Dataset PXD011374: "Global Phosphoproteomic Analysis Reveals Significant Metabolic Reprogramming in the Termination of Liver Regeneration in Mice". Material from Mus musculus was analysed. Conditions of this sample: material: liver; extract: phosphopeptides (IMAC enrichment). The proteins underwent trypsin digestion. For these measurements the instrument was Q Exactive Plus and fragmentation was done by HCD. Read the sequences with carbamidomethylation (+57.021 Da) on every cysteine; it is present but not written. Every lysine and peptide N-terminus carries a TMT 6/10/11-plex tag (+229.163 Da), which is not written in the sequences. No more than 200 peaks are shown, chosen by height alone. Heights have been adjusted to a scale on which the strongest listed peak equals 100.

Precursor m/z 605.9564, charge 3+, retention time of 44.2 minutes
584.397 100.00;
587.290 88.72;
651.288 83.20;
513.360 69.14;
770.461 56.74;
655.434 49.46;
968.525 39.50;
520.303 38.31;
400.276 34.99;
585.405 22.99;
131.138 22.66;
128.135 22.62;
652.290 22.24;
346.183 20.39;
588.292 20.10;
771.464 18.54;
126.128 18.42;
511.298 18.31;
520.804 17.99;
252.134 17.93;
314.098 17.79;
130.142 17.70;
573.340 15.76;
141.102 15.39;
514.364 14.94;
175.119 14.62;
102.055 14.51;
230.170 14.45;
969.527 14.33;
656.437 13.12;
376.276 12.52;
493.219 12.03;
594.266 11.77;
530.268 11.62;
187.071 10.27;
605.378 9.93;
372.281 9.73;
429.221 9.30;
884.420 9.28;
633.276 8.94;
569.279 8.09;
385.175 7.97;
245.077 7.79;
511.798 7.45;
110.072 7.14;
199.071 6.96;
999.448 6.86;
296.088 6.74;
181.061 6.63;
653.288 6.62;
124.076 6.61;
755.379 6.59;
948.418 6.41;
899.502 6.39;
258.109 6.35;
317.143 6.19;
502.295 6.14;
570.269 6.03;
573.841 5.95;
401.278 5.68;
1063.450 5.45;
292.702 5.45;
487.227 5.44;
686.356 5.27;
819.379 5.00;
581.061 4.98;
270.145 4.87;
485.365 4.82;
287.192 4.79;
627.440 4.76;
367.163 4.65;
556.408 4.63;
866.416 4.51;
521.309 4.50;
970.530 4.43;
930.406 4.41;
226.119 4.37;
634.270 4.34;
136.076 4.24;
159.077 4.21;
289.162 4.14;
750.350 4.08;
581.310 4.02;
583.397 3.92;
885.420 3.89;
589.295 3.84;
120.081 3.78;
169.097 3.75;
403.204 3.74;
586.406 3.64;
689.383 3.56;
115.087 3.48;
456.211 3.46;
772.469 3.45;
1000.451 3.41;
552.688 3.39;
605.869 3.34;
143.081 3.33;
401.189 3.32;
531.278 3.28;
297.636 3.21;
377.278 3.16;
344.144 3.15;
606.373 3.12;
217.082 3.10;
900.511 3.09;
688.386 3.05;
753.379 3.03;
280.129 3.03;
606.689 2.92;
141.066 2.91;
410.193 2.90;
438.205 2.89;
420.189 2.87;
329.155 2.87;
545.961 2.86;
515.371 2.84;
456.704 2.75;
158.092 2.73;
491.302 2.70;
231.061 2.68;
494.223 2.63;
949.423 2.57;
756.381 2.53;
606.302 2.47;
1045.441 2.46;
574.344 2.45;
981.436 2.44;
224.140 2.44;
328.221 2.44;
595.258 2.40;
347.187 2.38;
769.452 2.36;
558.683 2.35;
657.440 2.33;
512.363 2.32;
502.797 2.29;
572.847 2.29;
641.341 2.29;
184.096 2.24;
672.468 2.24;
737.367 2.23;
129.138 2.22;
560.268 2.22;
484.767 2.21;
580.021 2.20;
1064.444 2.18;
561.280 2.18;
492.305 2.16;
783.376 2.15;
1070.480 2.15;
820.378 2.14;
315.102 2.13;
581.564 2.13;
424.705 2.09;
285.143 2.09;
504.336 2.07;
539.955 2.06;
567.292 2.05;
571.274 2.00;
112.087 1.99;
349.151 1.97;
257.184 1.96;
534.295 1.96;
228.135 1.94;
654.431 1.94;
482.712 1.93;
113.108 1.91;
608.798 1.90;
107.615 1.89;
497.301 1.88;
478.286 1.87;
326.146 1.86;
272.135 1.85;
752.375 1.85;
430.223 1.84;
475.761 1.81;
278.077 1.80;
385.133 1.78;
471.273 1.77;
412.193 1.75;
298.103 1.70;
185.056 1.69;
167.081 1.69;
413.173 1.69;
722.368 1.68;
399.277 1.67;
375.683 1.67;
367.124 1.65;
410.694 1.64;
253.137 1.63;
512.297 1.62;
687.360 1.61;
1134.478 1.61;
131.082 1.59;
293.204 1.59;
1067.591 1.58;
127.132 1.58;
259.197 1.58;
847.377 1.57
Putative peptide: GILAADES(ph)VGTM(ox)GNR (confidence 99%)
Chemical formula: C68[13C]4H124N20[15N]O29PS
Explained intensity: 66%
Protein's organism: Mus musculus
Explained peaks:
Imm-E	102.055
Imm-R-17	112.087
internal-AA-28	115.087
reporter ion	126.128
reporter ion	127.132
reporter ion	128.135
reporter ion	129.138
reporter ion	130.142
internal-GT-28	131.082
reporter ion	131.138
internal-GT-18	141.066
internal-AA	143.081
y1-17	158.092
internal-GT	159.077
y1	175.119
internal-AD	187.071
internal-DE-28	217.082
cleaved tag	230.170
internal-DE	245.077
internal-AAD	258.109
a1	259.197
y2-17	272.135
b1	287.192
y2	289.162
y5(2+)	297.636
y6-18(2+)	317.143
y6(2+)	326.146
y3-17	329.155
y3	346.183
y3 M+1	347.187
a2	372.281
y7(2+)	375.683
b2	400.276
b2 M+1	401.278
y8-98(2+)	410.193
y8-98(2+) M+1	410.694
y4-64	429.221
y4-64 M+1	430.223
a3	485.365
y4	493.219
y4 M+1	494.223
b3	513.360
b3 M+1	514.364
b3 M+2	515.371
y5-64	530.268
b4	584.397
b4 M+1	585.405
b4 M+2	586.406
y6-64	587.290
y6-64 M+1	588.292
y6-64 M+2	589.295
y5	594.266
a5	627.440
y6-18	633.276
y6	651.288
y6 M+1	652.290
y6 M+2	653.288
b5	655.434
b5 M+1	656.437
b5 M+2	657.440
y7-64	686.356
y7-64 M+1	687.360
y7	750.350
b6	770.461
b6 M+1	771.464
b6 M+2	772.469
y8-98	819.379
y8-98 M+1	820.378
b7	899.502
b7 M+1	900.511
y9-98	948.418
y9-98 M+1	949.423
b8-98	968.525
b8-98 M+1	969.527
b8-98 M+2	970.530
y10-98	1063.450
y10-98 M+1	1064.444
b9-98	1067.591
y11-98	1134.478